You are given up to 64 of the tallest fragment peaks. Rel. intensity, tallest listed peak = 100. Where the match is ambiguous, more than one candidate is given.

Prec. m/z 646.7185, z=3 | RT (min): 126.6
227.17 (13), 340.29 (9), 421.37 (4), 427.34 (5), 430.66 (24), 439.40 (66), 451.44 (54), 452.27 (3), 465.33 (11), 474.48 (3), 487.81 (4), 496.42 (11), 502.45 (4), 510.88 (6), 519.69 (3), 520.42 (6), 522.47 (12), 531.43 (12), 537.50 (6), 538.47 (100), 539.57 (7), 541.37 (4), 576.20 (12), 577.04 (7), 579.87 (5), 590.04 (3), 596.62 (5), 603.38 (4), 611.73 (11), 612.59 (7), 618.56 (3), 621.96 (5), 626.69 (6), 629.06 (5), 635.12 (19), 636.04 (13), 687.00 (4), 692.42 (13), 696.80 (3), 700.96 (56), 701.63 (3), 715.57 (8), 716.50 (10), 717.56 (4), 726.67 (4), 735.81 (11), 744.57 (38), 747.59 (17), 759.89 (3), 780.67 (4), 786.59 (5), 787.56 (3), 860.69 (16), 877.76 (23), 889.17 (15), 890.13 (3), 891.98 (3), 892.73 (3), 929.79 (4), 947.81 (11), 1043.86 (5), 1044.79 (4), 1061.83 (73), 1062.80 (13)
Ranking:
  [TMTpro]-LLSELSNPEISK[TMTpro]: 0.99
Modified residues: a TMTpro tag on the N-terminus and a TMTpro tag on K12; Theoretical neutral mass: 1937.1330 Da; Precursor error: +0.3 ppm; Share of listed intensity explained: 67%; Cleavages seen: 8 of 11; Source protein: DmX-like protein 1 (DMXL1, Q9Y485); Measured neutral mass: 1937.134 Da
Ions assigned: 439.40 -> y(5) 2+, 451.44 -> y(1), 452.27 -> y(1) isotope, 465.33 -> b(6)-H2O 2+, 474.48 -> b(6) 2+, 496.42 -> y(6) 2+, 520.42 -> y(2)-H2O, 522.47 -> b(7)-H2O 2+, 531.43 -> b(2) or b(7) 2+, 538.47 -> y(2), 539.57 -> y(2) isotope, 596.62 -> y(8) 2+, 618.56 -> b(3), 700.96 -> b(10) 2+, 735.81 -> b(11)-H2O 2+, 744.57 -> b(11) 2+, 747.59 -> b(4), 780.67 -> y(4), 860.69 -> b(5), 877.76 -> y(5), 947.81 -> b(6), 1061.83 -> b(7), 1062.80 -> b(7) isotope

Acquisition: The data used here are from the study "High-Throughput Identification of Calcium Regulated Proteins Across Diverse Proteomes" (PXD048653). Species: Homo sapiens. Conditions of this sample: strain: HEK293T; material: cell lysate, soluble fraction after heating; treatment: thermal gradient 42-62 °C (PISA). The enzyme used for digestion was trypsin. MS instrument: Orbitrap Eclipse | fragmentation: CID. Fragment masses are of low resolution, good to about 0.5 m/z.